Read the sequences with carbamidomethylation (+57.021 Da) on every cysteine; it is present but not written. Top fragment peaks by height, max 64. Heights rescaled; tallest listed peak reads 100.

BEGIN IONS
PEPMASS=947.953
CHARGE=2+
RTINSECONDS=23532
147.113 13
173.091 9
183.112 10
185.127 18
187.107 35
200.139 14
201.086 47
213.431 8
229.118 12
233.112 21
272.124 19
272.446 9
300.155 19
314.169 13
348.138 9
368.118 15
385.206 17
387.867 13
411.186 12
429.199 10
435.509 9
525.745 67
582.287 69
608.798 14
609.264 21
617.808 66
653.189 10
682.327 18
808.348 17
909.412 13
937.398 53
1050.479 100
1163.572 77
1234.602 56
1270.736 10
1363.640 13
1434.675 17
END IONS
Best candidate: DHDIQQAELLAEALDVD
Confidence in the match: near certain
Mods: none
Theoretical neutral mass: 1893.8956 Da
Share of listed intensity explained: 84%
Bond coverage: 11 of 16
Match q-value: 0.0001
Protein: 2-oxoglutarate dehydrogenase, mitochondrial (TRIADDRAFT_23841, B3RW26)
Order taken from the database: D1-D3, I4-Q5, Q6-A7, V16-D17
Peak identities:
173.091: internal-AE-CO
185.127: internal-LA
201.086: internal-AE
229.118: internal-DI
233.112: y(2)
272.124: internal-AEA
300.155: internal-ALD
314.169: internal-AEL
348.138: y(3)
368.118: b(3)
385.206: internal-LAEA
429.199: internal-EALD
525.745: b(9)^2
582.287: b(10)^2
608.798: b(11)-H2O^2
609.264: b(5)
617.808: b(11)^2
682.327: b(12)^2
808.348: b(7)
937.398: b(8)
1050.479: b(9)
1163.572: b(10)
1234.602: b(11)
1363.640: b(12)
1434.675: b(13)

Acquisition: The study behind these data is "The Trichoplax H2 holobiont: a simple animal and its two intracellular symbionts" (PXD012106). Material from Trichoplax sp. H2 was analysed. Recorded for this sample: material: whole animals. The enzyme used for digestion was trypsin. How were the spectra acquired? On Q Exactive, using HCD.